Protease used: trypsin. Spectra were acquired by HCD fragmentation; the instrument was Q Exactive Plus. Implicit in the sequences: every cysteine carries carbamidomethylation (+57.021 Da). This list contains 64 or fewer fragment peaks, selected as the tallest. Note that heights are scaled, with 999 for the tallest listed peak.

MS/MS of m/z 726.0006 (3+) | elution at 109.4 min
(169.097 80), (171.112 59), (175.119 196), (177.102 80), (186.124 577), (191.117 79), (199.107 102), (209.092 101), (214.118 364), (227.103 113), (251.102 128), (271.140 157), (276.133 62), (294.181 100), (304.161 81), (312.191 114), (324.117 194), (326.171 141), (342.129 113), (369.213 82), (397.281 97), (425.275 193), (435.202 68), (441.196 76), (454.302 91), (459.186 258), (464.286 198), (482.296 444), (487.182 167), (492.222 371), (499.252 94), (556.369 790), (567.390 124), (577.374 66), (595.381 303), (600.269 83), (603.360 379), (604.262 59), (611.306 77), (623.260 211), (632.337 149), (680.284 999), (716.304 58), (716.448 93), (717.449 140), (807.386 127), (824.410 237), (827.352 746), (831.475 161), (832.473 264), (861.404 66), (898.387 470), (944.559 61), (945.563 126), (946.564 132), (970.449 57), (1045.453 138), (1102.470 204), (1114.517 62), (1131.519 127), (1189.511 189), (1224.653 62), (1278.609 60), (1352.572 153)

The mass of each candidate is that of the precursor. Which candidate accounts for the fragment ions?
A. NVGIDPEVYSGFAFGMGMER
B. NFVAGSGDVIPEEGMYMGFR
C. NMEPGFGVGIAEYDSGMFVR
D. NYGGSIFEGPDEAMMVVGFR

Answer A: NVGIDPEVYSGFAFGMGMER.

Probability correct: 99%
Fragment ions:
m/z 175.119: y1
m/z 304.161: y2
m/z 435.202: y3
m/z 492.222: y4
m/z 623.260: y5
m/z 680.284: y6
m/z 827.352: y7
m/z 898.387: y8
m/z 1045.453: y9
m/z 1102.470: y10
m/z 1189.511: y11
m/z 1352.572: y12
m/z 214.118: b2
m/z 271.140: b3
m/z 499.252: b5
m/z 824.410: b8
m/z 1131.519: b11
m/z 1278.609: b12
m/z 807.386: b8-NH3
m/z 970.449: b9-NH3
m/z 1114.517: b11-NH3
m/z 186.124: a2
m/z 171.112: internal-GI
m/z 251.102: internal-YS
m/z 276.133: internal-GFA
m/z 326.171: internal-IDP
m/z 441.196: internal-DPEV
Looks chimeric with: EPDYLDIPAFLR (2+), giving b2 227.103, b3 342.129, y5 603.360, y6 716.448, y7 831.475, y8 944.559